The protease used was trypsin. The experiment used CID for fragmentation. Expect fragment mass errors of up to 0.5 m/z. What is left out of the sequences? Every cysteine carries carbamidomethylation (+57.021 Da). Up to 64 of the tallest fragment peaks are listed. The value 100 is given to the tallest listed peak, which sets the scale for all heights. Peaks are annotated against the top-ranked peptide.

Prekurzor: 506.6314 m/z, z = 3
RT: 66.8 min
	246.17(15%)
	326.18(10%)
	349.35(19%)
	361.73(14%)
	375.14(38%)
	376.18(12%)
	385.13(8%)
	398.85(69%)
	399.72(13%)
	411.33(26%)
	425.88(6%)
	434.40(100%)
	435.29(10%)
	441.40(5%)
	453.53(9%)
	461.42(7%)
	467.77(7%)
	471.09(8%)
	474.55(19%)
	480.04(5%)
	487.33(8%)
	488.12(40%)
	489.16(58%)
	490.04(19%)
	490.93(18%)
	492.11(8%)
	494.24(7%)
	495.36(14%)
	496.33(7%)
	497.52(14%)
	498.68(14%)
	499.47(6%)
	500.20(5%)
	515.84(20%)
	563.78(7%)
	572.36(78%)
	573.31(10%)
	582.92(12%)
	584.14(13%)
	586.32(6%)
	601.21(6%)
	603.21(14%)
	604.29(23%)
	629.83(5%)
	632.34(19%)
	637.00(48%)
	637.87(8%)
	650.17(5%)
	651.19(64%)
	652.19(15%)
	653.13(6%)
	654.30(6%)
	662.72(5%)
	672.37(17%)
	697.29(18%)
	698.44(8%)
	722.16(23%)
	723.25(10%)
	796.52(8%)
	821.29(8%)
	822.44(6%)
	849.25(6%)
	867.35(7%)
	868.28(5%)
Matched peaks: 246.17 [y2] | 326.18 [y5²⁺] | 349.35 [b7²⁺] | 361.73 [y6²⁺] | 375.14 [y3] | 376.18 [y3 13C] | 398.85 [b8²⁺] | 411.33 [y7²⁺] | 434.40 [b9²⁺] | 467.77 [y8²⁺] | 488.12 [y4] | 572.36 [b11²⁺] | 584.14 [b6] | 637.00 [b12²⁺] | 651.19 [y5] | 652.19 [y5 13C] | 672.37 [b13²⁺ or y13-H2O²⁺] | 697.29 [b7] | 698.44 [b7 13C] | 722.16 [y6] | 723.25 [y6 13C] | 796.52 [b8] | 821.29 [y7] | 867.35 [b9]
Candidate peptides:
* RTVGGLIVAYLEAR (99%)
Formula: C68H116N20O19
Share of listed intensity explained: 60%
Bonds covered: 7 of 13
Precursor neutral mass: 1516.872 Da